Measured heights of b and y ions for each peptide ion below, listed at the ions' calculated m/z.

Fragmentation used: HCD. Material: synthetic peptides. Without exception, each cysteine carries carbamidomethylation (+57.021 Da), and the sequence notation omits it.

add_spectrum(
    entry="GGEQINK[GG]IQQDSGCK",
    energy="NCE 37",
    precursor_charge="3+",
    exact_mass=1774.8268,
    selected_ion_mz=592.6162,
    moz=[115.050, 147.113, 244.093, 307.143, 364.165, 372.151, 421.212, 451.197, 468.216, 485.235, 566.224, 589.285, 599.278, 646.307, 694.282, 822.341, 841.416, 935.425, 954.500, 1177.563, 1291.606],
    abundance=[36, 25, 40, 38, 39, 32, 3, 100, 10, 18, 75, 7, 8, 4, 52, 60, 26, 52, 4, 4, 3],
    assignment=["b_2", "y_1", "b_3", "y_2", "y_3", "b_4", "b_7++", "y_4", "y_8++", "b_5", "y_5", "y_9++", "b_6", "y_10++", "y_6", "y_7", "b_7", "y_8", "b_8", "y_9", "y_10"]
)

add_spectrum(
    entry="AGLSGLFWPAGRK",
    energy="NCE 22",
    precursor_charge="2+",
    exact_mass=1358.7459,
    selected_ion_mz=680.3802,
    moz=[147.113, 242.150, 329.182, 360.235, 386.203, 499.287, 516.293, 528.325, 559.809, 607.327, 616.351, 644.862, 646.356, 714.405, 832.435, 861.473, 974.557, 1031.578, 1118.611, 1213.648, 1231.695],
    abundance=[7, 8, 6, 5, 10, 24, 11, 100, 33, 9, 13, 7, 29, 65, 30, 60, 8, 19, 12, 4, 5],
    assignment=["y_1", "b_3", "b_4", "y_3", "b_5", "b_6", "y_9++", "y_5", "y_10++", "b_12++", "y_11++", "y_12++", "b_7", "y_6", "b_8", "y_7", "y_8", "y_9", "y_10", "b_12", "y_11"]
)

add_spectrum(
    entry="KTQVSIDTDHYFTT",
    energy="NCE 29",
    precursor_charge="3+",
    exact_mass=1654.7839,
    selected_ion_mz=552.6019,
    moz=[120.066, 221.113, 230.150, 272.658, 358.208, 457.277, 531.245, 544.309, 563.280, 644.812, 657.393, 718.346, 768.870, 772.420, 988.495, 999.405, 1125.553],
    abundance=[100, 25, 5, 5, 8, 19, 3, 24, 75, 68, 7, 36, 12, 14, 17, 6, 6],
    assignment=["y_1", "y_2", "b_2", "b_5++", "b_3", "b_4", "y_4", "b_5", "b_10++", "b_11++", "b_6", "b_12++", "b_13++", "b_7", "b_9", "y_8", "b_10"]
)

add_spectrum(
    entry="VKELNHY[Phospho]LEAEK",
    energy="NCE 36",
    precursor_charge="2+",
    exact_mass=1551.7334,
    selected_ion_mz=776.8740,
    moz=[147.113, 228.171, 276.155, 347.193, 357.213, 476.235, 485.208, 589.319, 598.771, 603.781, 639.300, 663.292, 727.340, 832.349, 964.429, 969.408, 1083.451, 1196.535, 1206.555, 1277.593],
    abundance=[100, 12, 48, 52, 13, 11, 8, 10, 10, 11, 10, 12, 10, 37, 14, 24, 28, 22, 14, 13],
    assignment=["y_1", "b_2", "y_2", "y_3", "b_3", "y_4", "y_7++", "y_5", "y_9++", "b_9++", "b_10++", "y_10++", "y_11++", "y_6", "b_7", "y_7", "y_8", "y_9", "b_9", "b_10"]
)

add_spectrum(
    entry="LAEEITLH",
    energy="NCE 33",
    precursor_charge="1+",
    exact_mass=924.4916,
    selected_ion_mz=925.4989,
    moz=[156.077, 185.128, 269.161, 314.171, 370.208, 443.214, 483.293, 556.298, 612.335, 657.345, 741.378, 770.429],
    abundance=[100, 26, 38, 24, 62, 73, 18, 18, 13, 31, 10, 6],
    assignment=["y_1", "b_2", "y_2", "b_3", "y_3", "b_4", "y_4", "b_5", "y_5", "b_6", "y_6", "b_7"]
)

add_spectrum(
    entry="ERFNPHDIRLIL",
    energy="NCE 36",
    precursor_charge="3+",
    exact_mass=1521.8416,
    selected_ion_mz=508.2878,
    moz=[132.102, 245.186, 274.135, 286.151, 391.191, 433.219, 440.274, 448.704, 488.801, 505.246, 514.371, 547.262, 583.297, 627.455, 639.839, 644.315, 696.381, 742.482, 879.541, 896.401, 976.594],
    abundance=[11, 1, 3, 5, 4, 6, 14, 21, 8, 3, 11, 100, 14, 44, 7, 11, 2, 73, 15, 6, 3],
    assignment=["y_1", "y_2", "b_4++", "b_2", "b_6++", "b_3", "y_7++", "b_7++", "y_8++", "b_8++", "y_4", "b_4", "b_9++", "y_5", "b_10++", "b_5", "b_11++", "y_6", "y_7", "b_7", "y_8"]
)

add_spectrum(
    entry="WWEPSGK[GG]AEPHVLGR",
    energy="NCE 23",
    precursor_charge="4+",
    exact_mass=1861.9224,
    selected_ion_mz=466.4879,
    moz=[232.140, 291.180, 339.706, 345.224, 373.166, 374.212, 393.219, 404.227, 422.230, 439.746, 444.293, 454.581, 473.886, 497.595, 502.208, 506.909, 559.622, 560.815, 581.352, 589.325, 593.270, 632.841, 678.405, 681.368, 686.293, 743.315],
    abundance=[2, 3, 86, 10, 12, 10, 15, 3, 4, 26, 15, 100, 3, 12, 13, 2, 22, 5, 2, 17, 5, 10, 5, 62, 2, 2],
    assignment=["y_2", "y_5++", "y_6++", "y_3", "b_2", "y_9+++", "y_10+++", "y_7++", "y_11+++", "y_8++", "y_4", "y_12+++", "b_11+++", "y_13+++", "b_3", "b_12+++", "y_14+++", "y_9++", "y_5", "y_10++", "b_9++", "y_11++", "y_6", "y_12++", "b_5", "b_6"]
)

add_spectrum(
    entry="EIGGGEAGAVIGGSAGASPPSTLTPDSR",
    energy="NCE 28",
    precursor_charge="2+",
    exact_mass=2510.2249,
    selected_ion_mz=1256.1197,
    moz=[175.119, 262.151, 414.198, 474.231, 543.241, 575.278, 614.278, 671.299, 688.362, 742.337, 789.410, 841.405, 876.442, 954.489, 973.495, 1011.511, 1068.532, 1070.548, 1135.056, 1155.564, 1157.580, 1228.617, 1285.638, 1354.660, 1356.675, 1441.692, 1443.707, 1500.729, 1557.750, 1670.834, 1769.903, 1840.940, 1897.961, 1968.999],
    abundance=[2, 29, 2, 49, 5, 26, 5, 4, 8, 19, 5, 26, 5, 13, 12, 2, 2, 100, 2, 2, 32, 7, 26, 2, 12, 7, 6, 14, 62, 36, 11, 2, 4, 2],
    assignment=["y_1", "y_2", "b_5", "y_4", "b_6", "y_5", "b_7", "b_8", "y_6", "b_9", "y_7", "b_10", "y_8", "b_11", "y_9", "b_12", "b_13", "y_10", "y_26++", "b_14", "y_11", "y_12", "y_13", "b_17", "y_14", "b_18", "y_15", "y_16", "y_17", "y_18", "y_19", "y_20", "y_21", "y_22"]
)